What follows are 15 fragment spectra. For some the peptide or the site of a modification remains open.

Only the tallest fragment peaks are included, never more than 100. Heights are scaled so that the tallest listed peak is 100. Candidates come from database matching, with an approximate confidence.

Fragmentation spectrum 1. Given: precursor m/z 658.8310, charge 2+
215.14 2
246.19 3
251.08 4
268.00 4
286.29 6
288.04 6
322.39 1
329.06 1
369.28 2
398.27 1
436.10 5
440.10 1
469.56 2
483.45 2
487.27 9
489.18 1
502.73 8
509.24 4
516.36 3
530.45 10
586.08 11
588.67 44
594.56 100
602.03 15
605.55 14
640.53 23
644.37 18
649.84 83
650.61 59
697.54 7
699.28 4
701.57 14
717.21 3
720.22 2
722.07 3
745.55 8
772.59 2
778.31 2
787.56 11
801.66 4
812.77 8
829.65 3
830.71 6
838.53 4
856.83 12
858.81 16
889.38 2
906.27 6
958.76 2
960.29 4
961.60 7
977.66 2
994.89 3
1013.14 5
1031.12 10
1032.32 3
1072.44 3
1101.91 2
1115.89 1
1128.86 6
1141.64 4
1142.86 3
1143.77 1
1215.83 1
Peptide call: ERASQEEQIAR (very high, 99%)
Monoisotopic mass: 1315.6480 Da
Error: -0.5 ppm
Explained intensity: 37%
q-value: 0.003
Species: Homo sapiens
Precursor neutral mass: 1315.647 Da
Identified fragments:
m/z 594.56: y10²⁺
m/z 649.84: p-H2O²⁺
m/z 701.57: b6
m/z 487.27: y4
m/z 745.55: y6
m/z 286.29: b2
m/z 246.19: y2
m/z 516.36: y9²⁺
m/z 958.76: b8

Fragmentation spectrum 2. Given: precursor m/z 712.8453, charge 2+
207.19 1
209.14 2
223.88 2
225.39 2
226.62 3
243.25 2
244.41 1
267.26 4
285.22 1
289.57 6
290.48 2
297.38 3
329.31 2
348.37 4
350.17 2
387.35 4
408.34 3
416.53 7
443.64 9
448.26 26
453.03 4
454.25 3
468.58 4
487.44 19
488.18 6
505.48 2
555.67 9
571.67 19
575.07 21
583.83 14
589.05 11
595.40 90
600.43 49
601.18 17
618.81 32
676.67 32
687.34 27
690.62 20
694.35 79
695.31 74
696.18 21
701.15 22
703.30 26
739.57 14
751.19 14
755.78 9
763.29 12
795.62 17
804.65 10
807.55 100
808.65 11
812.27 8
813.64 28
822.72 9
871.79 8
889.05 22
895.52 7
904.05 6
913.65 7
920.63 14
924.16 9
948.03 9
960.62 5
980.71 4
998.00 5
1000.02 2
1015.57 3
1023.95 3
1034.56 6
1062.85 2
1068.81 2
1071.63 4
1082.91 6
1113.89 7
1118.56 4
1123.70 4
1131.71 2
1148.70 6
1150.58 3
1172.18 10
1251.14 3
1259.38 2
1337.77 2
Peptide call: EFNNLLVM(ox)GTDR (very high, 99%)
Monoisotopic mass: 1423.6766 Da
Error: -0.4 ppm
Explained intensity: 40%
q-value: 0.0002
Species: Homo sapiens
Precursor neutral mass: 1423.676 Da
Identified fragments:
m/z 807.55: y7
m/z 595.40: y5
m/z 694.35: y6
m/z 600.43: b5-H2O
m/z 448.26: y4
m/z 575.07: y10²⁺
m/z 487.44: b4-H2O
m/z 920.63: y8
m/z 808.65: y7 M+1
m/z 1148.70: y10
m/z 488.18: b4-NH3
m/z 960.62: b8-NH3
m/z 1118.56: b10-NH3
m/z 1131.71: y10-NH3

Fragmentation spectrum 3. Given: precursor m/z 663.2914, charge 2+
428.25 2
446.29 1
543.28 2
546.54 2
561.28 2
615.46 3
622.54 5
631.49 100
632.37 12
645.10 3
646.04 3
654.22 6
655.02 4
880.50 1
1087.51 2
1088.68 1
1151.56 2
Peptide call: SM(ox)SSLQDDRDR (high, 90%)
Monoisotopic mass: 1324.5677 Da
Error: +0.4 ppm
Explained intensity: 10%
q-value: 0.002
Species: Homo sapiens
Precursor neutral mass: 1324.568 Da
Identified fragments:
m/z 654.22: p-H2O²⁺
m/z 622.54: a6
m/z 1151.56: b10
m/z 561.28: y4
m/z 446.29: y3

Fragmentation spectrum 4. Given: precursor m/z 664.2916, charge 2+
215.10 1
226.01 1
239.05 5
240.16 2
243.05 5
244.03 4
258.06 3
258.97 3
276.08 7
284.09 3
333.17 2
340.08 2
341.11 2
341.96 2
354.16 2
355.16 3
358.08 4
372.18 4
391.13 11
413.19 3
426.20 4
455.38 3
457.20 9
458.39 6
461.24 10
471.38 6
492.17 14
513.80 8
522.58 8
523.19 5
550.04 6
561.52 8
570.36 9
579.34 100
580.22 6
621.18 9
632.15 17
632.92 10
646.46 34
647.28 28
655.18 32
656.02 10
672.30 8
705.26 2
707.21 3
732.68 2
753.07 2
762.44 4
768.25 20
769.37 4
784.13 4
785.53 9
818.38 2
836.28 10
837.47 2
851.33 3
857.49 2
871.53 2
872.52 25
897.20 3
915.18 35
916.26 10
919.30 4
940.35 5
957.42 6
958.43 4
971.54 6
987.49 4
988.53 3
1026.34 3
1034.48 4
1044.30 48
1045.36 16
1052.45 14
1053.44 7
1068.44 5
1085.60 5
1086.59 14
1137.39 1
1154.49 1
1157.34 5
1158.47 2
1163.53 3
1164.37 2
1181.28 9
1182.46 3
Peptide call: GLLEM(ox)M(ox)ETDEK (very high, 99%)
Monoisotopic mass: 1326.5683 Da
Error: +0.2 ppm
Explained intensity: 53%
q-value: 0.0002
Species: Homo sapiens
Precursor neutral mass: 1326.569 Da
Identified fragments:
m/z 579.34: y9²⁺
m/z 1044.30: y8
m/z 915.18: y7
m/z 655.18: p-H2O²⁺
m/z 768.25: y6
m/z 1045.36: y8 M+1
m/z 492.17: y4
m/z 1052.45: b9
m/z 391.13: y3
m/z 836.28: b7
m/z 916.26: y7 M+1
m/z 1181.28: b10
m/z 570.36: y9-H2O²⁺
m/z 621.18: y5
m/z 276.08: y2
m/z 1053.44: b9 M+1
m/z 1157.34: y9
m/z 769.37: y6 M+1
m/z 919.30: b8-H2O
m/z 258.06: y2-H2O
m/z 1026.34: y8-H2O
m/z 707.21: b6
m/z 897.20: y7-H2O
m/z 1182.46: b10 M+1
m/z 413.19: b4
m/z 284.09: b3
m/z 1158.47: y9 M+1
m/z 837.47: b7 M+1

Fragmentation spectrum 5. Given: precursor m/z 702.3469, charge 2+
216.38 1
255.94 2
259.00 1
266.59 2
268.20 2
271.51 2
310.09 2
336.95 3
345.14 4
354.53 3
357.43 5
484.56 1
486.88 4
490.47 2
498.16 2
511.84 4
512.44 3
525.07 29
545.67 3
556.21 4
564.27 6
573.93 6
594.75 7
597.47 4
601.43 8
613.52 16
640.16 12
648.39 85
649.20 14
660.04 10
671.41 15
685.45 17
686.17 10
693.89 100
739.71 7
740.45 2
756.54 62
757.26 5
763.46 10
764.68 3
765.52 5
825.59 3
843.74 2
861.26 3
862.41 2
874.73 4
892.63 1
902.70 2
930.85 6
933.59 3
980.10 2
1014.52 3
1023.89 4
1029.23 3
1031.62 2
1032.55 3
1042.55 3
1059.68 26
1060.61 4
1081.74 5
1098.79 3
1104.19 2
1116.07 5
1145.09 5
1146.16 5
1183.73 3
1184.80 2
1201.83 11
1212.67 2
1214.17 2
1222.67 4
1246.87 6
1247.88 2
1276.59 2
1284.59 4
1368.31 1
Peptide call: LQNREDSSEGIR (very high, 99%)
Monoisotopic mass: 1402.6801 Da
Error: -0.6 ppm
Explained intensity: 43%
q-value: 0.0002
Species: Homo sapiens
Precursor neutral mass: 1402.679 Da
Identified fragments:
m/z 648.39: y6
m/z 756.54: b6
m/z 525.07: y9²⁺
m/z 1059.68: b9
m/z 613.52: a5
m/z 649.20: y6 M+1
m/z 1201.83: a11
m/z 763.46: y7
m/z 1060.61: b9 M+1
m/z 825.59: b7-H2O
m/z 1042.55: b9-NH3
m/z 512.44: b4
m/z 1212.67: b11-NH3

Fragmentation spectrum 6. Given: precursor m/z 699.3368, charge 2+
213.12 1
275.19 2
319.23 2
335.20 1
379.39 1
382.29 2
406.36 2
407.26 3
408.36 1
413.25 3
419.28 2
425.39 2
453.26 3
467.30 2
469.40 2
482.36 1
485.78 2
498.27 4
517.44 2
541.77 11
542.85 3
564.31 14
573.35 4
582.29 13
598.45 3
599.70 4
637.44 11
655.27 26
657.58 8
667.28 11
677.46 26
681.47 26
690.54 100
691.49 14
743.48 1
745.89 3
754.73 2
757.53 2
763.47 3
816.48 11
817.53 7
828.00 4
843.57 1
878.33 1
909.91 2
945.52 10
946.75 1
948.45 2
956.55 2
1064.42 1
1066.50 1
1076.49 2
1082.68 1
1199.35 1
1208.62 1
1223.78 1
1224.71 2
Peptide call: EADHEIPTVSGSR (very high, 99%)
Monoisotopic mass: 1396.6583 Da
Error: +0.6 ppm
Explained intensity: 55%
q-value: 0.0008
Species: Homo sapiens
Precursor neutral mass: 1396.659 Da
Identified fragments:
m/z 690.54: p-H2O²⁺
m/z 677.46: b6-H2O
m/z 564.31: b5-H2O
m/z 582.29: b5
m/z 667.28: a6
m/z 541.77: y10²⁺
m/z 816.48: y8
m/z 945.52: y9
m/z 599.70: y11²⁺
m/z 453.26: b4
m/z 425.39: a4

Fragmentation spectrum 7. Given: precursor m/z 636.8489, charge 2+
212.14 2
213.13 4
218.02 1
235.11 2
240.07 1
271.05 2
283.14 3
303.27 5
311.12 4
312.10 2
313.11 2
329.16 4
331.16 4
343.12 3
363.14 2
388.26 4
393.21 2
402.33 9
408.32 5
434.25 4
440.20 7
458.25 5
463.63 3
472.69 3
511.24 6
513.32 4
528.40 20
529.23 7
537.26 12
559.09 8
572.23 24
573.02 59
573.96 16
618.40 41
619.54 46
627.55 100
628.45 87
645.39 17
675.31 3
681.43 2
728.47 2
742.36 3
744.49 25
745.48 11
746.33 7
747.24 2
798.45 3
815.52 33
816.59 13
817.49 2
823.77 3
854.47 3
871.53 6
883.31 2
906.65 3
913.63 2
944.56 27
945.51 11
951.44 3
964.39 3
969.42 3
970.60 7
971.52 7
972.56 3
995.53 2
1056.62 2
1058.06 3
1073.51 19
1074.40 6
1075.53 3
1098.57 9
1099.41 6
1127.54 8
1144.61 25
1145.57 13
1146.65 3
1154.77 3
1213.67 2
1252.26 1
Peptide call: KAEEAVNEVKR (very high, 99%)
Monoisotopic mass: 1271.6834 Da
Error: -0.1 ppm
Explained intensity: 59%
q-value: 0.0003
Precursor neutral mass: 1271.683 Da
Identified fragments:
m/z 627.55: p-H2O²⁺
m/z 573.02: y10²⁺
m/z 815.52: y7
m/z 944.56: y8
m/z 1144.61: y10
m/z 744.49: y6
m/z 528.40: y9-H2O²⁺
m/z 1073.51: y9
m/z 645.39: y5
m/z 1145.57: y10 M+1
m/z 816.59: y7 M+1
m/z 537.26: y9²⁺
m/z 745.48: y6 M+1
m/z 945.51: y8 M+1
m/z 1098.57: b10
m/z 402.33: y3
m/z 1127.54: y10-NH3
m/z 970.60: b9
m/z 440.20: b4-H2O
m/z 1074.40: y9 M+1
m/z 511.24: b5-H2O
m/z 871.53: b8
m/z 1099.41: b10 M+1
m/z 408.32: y7²⁺
m/z 458.25: b4
m/z 303.27: y2
m/z 513.32: y4-H2O
m/z 329.16: b3
m/z 311.12: b3-H2O
m/z 742.36: b7
m/z 798.45: y7-NH3
m/z 854.47: b8-NH3
m/z 1056.62: y9-NH3

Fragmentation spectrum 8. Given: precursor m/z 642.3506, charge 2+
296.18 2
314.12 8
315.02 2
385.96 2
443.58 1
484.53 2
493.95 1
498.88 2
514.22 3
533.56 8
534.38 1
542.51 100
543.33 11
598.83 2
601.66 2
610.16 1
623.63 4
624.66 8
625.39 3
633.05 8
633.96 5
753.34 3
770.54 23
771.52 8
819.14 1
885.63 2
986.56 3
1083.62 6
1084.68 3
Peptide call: SLPTDPQLKER (very high, 99%)
Monoisotopic mass: 1282.6881 Da
Error: -1.1 ppm
Explained intensity: 73%
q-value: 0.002
Species: Homo sapiens
Precursor neutral mass: 1282.687 Da
Identified fragments:
m/z 542.51: y9²⁺
m/z 770.54: y6
m/z 633.05: p-H2O²⁺
m/z 533.56: y9-H2O²⁺
m/z 771.52: y6 M+1
m/z 1083.62: y9
m/z 1084.68: y9 M+1
m/z 514.22: b5
m/z 986.56: y8
m/z 885.63: y7
m/z 385.96: y6²⁺

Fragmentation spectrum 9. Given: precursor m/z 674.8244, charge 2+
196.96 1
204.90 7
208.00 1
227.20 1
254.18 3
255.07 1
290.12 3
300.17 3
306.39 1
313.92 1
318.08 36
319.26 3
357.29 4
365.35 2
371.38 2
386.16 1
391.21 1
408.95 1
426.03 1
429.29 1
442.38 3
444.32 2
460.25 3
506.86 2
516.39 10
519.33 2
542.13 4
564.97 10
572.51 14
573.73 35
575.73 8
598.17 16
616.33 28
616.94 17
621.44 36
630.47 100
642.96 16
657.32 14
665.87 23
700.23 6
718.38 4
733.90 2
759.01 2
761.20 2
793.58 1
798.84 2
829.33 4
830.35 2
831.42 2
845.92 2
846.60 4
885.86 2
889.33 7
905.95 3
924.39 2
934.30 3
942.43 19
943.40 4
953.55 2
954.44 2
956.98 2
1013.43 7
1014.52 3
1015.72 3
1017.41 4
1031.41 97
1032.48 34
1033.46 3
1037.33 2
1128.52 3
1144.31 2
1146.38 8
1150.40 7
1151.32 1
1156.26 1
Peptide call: M(ox)GLPGSDSQKELA (very high, 99%)
Monoisotopic mass: 1347.6340 Da
Error: +0.2 ppm
Explained intensity: 60%
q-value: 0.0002
Species: Homo sapiens
Precursor neutral mass: 1347.634 Da
Identified fragments:
m/z 630.47: b12²⁺
m/z 1031.41: y10
m/z 318.08: b3
m/z 573.73: b11²⁺
m/z 1032.48: y10 M+1
m/z 665.87: p-H2O²⁺
m/z 657.32: y6-H2O
m/z 516.39: y10²⁺
m/z 1146.38: b11
m/z 889.33: b9
m/z 204.90: b2
m/z 1013.43: y10-H2O
m/z 1017.41: b10
m/z 542.13: b6-NH3
m/z 934.30: y9
m/z 1128.52: b11-H2O
m/z 290.12: a3
m/z 300.17: b3-H2O
m/z 460.25: y4
m/z 1014.52: y10-H2O M+1
m/z 761.20: b8

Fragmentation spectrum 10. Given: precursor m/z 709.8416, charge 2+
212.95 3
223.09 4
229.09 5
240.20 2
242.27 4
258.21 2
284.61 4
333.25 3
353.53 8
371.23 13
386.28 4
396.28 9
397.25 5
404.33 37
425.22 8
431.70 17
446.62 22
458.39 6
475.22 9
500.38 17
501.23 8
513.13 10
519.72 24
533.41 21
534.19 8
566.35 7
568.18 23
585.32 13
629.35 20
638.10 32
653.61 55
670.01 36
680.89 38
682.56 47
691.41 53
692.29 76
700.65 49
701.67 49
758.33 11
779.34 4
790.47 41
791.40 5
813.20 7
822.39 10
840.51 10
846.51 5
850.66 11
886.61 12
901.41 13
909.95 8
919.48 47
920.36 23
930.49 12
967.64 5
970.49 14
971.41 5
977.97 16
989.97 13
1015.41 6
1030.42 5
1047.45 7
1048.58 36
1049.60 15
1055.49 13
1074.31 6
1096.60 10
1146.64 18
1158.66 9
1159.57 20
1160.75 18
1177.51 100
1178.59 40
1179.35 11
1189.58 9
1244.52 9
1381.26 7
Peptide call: IKEEEEGAEASAR (very high, 99%)
Monoisotopic mass: 1417.6685 Da
Error: +0.1 ppm
Explained intensity: 46%
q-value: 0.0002
Species: Homo sapiens
Precursor neutral mass: 1417.669 Da
Identified fragments:
m/z 1177.51: y11
m/z 653.61: y12²⁺
m/z 700.65: p-H2O²⁺
m/z 919.48: y9
m/z 790.47: y8
m/z 1178.59: y11 M+1
m/z 404.33: y4
m/z 1048.58: y10
m/z 920.36: y9 M+1
m/z 533.41: y5
m/z 1159.57: y11-H2O
m/z 629.35: b5
m/z 1160.75: y11-H2O M+1
m/z 500.38: b4
m/z 1049.60: y10 M+1
m/z 371.23: b3
m/z 901.41: y9-H2O
m/z 886.61: b8
m/z 758.33: b6
m/z 1244.52: b12
m/z 501.23: b4 M+1
m/z 1015.41: b9
m/z 791.40: y8 M+1
m/z 242.27: b2
m/z 386.28: y4-H2O
m/z 333.25: y3

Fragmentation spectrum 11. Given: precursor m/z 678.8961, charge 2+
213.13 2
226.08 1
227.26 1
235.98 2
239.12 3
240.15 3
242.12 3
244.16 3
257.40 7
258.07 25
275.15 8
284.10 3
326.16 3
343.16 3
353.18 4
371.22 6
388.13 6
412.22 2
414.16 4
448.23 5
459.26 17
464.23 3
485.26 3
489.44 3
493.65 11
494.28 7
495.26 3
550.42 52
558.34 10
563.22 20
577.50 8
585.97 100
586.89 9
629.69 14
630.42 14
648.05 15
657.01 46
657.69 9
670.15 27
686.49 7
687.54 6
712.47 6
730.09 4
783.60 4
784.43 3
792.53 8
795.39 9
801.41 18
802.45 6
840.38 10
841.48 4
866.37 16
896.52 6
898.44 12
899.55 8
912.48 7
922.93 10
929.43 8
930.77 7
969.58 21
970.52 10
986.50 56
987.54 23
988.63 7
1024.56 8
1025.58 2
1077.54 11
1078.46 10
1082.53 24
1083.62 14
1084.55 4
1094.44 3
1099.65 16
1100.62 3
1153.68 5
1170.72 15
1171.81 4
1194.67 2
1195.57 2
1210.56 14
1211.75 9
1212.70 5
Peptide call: SVALGQDKVALQK (very high, 99%)
Monoisotopic mass: 1355.7773 Da
Error: +0.3 ppm
Explained intensity: 61%
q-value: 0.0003
Species: Homo sapiens
Precursor neutral mass: 1355.778 Da
Identified fragments:
m/z 585.97: y11²⁺
m/z 986.50: y9
m/z 550.42: y10²⁺
m/z 670.15: p-H2O²⁺
m/z 258.07: b3
m/z 1082.53: b11
m/z 987.54: y9 M+1
m/z 969.58: b10
m/z 801.41: y7
m/z 459.26: y4
m/z 1099.65: y10
m/z 1170.72: y11
m/z 1210.56: b12
m/z 1083.62: b11 M+1
m/z 898.44: b9
m/z 493.65: y9²⁺
m/z 970.52: b10 M+1
m/z 558.34: y5
m/z 1211.75: b12 M+1
m/z 275.15: y2
m/z 929.43: y8
m/z 899.55: b9 M+1
m/z 912.48: y8-NH3
m/z 686.49: y6
m/z 802.45: y7 M+1
m/z 388.13: y3
m/z 1153.68: y11-NH3
m/z 1171.81: y11 M+1
m/z 353.18: b4-H2O
m/z 240.15: b3-H2O
m/z 1100.62: y10 M+1
m/z 343.16: a4

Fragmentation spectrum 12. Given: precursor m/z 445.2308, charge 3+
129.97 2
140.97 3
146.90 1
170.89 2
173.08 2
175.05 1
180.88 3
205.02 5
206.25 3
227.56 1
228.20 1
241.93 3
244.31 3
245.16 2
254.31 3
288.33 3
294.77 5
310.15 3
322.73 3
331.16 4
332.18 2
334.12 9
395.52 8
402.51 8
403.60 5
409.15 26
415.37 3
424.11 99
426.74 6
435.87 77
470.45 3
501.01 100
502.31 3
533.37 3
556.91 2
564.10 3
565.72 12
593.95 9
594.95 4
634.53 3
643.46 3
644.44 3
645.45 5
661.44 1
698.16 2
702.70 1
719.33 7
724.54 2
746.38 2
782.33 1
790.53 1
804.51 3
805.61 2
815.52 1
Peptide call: M(ox)GEPVSESVVKR (very high, 99%)
Monoisotopic mass: 1332.6708 Da
Error: -0.1 ppm
Explained intensity: 29%
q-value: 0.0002
Species: Homo sapiens
Precursor neutral mass: 1332.671 Da
Identified fragments:
m/z 501.01: y9²⁺
m/z 565.72: y10²⁺
m/z 334.12: b3
m/z 593.95: y11²⁺
m/z 205.02: b2
m/z 804.51: y7
m/z 746.38: b7

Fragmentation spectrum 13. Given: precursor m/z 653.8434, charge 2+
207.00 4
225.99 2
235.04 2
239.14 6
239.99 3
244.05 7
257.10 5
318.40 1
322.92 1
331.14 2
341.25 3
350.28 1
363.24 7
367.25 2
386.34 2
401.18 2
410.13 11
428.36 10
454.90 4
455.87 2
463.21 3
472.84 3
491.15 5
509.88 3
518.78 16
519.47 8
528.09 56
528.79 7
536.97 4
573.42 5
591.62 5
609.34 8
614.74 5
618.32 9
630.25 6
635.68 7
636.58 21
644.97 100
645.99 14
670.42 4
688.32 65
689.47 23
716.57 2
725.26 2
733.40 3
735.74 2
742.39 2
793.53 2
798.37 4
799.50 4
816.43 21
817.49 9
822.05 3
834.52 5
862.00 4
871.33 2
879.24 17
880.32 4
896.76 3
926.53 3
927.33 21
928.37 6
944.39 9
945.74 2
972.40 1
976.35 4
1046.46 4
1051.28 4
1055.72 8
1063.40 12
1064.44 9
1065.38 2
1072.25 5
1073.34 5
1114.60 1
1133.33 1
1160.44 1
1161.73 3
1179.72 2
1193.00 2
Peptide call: AYQQKPYPSPK (very high, 99%)
Monoisotopic mass: 1305.6717 Da
Error: +0.4 ppm
Explained intensity: 68%
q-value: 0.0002
Species: Homo sapiens
Precursor neutral mass: 1305.672 Da
Identified fragments:
m/z 644.97: p-H2O²⁺
m/z 688.32: y6
m/z 528.09: y9-H2O²⁺
m/z 689.47: y6 M+1
m/z 816.43: y7
m/z 927.33: y8-NH3
m/z 879.24: b7
m/z 1063.40: b9
m/z 410.13: y4-H2O
m/z 428.36: y4
m/z 817.49: y7 M+1
m/z 944.39: y8
m/z 1064.44: b9 M+1
m/z 618.32: y10²⁺
m/z 609.34: y10-H2O²⁺
m/z 244.05: y2
m/z 363.24: b3
m/z 928.37: y8-NH3 M+1
m/z 491.15: b4
m/z 1046.46: b9-NH3
m/z 670.42: y6-H2O
m/z 798.37: y7-H2O
m/z 207.00: a2
m/z 880.32: b7 M+1
m/z 976.35: b8
m/z 926.53: y8-H2O
m/z 463.21: a4
m/z 225.99: y2-H2O
m/z 331.14: y3
m/z 235.04: b2
m/z 1160.44: b10

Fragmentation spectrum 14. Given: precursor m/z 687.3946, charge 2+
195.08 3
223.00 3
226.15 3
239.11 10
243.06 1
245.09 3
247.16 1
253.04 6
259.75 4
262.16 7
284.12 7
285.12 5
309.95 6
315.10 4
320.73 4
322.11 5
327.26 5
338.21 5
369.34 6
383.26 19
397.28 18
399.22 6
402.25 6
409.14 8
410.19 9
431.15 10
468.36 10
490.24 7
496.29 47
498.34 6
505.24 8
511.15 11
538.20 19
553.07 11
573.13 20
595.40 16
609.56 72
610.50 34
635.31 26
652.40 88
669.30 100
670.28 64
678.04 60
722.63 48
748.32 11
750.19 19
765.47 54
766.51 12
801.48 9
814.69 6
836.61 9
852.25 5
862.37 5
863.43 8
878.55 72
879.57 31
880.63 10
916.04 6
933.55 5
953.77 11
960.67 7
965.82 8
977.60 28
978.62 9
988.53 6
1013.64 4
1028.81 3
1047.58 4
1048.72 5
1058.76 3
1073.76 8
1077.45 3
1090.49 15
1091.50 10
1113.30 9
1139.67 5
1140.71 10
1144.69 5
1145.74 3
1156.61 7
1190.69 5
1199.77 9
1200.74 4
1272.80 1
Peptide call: IAVLVLLNEM(ox)SR (very high, 99%)
Monoisotopic mass: 1372.7748 Da
Error: -0.1 ppm
Explained intensity: 57%
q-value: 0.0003
Species: Homo sapiens
Precursor neutral mass: 1372.775 Da
Identified fragments:
m/z 652.40: y5
m/z 609.56: b6
m/z 878.55: y7
m/z 678.04: p-H2O²⁺
m/z 765.47: y6
m/z 722.63: b7
m/z 496.29: b5
m/z 610.50: b6 M+1
m/z 879.57: y7 M+1
m/z 977.60: y8
m/z 635.31: y5-NH3
m/z 538.20: y4
m/z 383.26: y6²⁺
m/z 397.28: b4
m/z 595.40: y10²⁺
m/z 766.51: y6 M+1
m/z 468.36: a5
m/z 836.61: b8
m/z 978.62: y8 M+1
m/z 1199.77: b11
m/z 409.14: y3
m/z 965.82: b9
m/z 262.16: y2
m/z 960.67: y8-NH3
m/z 369.34: a4
m/z 1200.74: b11 M+1

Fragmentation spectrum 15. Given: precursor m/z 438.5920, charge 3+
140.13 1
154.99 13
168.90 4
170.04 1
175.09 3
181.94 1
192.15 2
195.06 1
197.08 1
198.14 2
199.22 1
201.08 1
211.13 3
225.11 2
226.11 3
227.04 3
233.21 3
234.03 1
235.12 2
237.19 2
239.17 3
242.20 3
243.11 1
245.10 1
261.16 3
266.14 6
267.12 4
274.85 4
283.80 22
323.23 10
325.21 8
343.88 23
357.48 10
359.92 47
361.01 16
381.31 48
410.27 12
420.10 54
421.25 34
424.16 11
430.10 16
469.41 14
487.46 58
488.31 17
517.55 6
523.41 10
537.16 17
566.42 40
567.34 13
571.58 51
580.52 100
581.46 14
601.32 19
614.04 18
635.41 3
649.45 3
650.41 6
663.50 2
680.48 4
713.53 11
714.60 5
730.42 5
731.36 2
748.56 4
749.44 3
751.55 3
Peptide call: KLVAMGIPESLR (low, 45%)
Precursor neutral mass: 1312.754 Da
Identified fragments:
m/z 487.46: y9²⁺
m/z 601.32: y5
m/z 537.16: y10²⁺
m/z 713.53: b7
m/z 323.23: b3-H2O
m/z 175.09: y1
m/z 242.20: b2

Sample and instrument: Derived from Homo sapiens. The study asks how the paralogous pseudokinases NRBP1 and NRBP2 regulate LINE1 retrotransposition. Endogenous NRBP1/2 was immunoprecipitated from MCF-7 cells with an antibody recognising both proteins and compared with a normal rabbit IgG control, in three replicates, to define the interactome. The peptides result from digestion with trypsin. MS2 resolution: low (0.5 m/z tolerance).